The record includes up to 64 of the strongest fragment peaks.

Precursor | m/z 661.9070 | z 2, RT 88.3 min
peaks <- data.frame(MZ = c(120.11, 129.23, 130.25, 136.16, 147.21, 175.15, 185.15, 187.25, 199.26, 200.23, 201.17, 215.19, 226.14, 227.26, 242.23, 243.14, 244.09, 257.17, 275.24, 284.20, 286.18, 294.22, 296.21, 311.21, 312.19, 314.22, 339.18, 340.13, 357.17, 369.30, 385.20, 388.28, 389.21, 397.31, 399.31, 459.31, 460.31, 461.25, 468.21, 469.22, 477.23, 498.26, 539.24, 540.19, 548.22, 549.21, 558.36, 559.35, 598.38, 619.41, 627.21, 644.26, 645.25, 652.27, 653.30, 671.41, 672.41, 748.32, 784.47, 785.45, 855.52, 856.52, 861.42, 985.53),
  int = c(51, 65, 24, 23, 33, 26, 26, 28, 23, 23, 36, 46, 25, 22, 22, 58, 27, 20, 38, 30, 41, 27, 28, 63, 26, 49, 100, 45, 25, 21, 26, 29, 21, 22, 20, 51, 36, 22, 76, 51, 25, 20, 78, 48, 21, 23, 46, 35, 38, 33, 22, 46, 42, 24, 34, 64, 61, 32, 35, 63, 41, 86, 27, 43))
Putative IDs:
#1 [Glu->pyro-Glu]-ENLEALLVALKK: tentative, 50%
Observed mass: 1321.799 Da
Peak labels: 147.21 y1+, 226.14 b2+, 257.17 y2-H2O+, 275.24 y2+, 311.21 a3+, 339.18 b3+, 388.28 y3+, 459.31 y4+, 468.21 b4+, 539.24 b5+, 558.36 y5+, 652.27 b6+, 671.41 y6+, 784.47 y7+, 855.52 y8+

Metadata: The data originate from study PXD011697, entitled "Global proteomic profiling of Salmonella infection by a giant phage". The sample under study is from Salmonella phage SPN3US. Digestion: trypsin. Spectrometer: Orbitrap Fusion Lumos. MS2 resolution: low (0.5 m/z tolerance).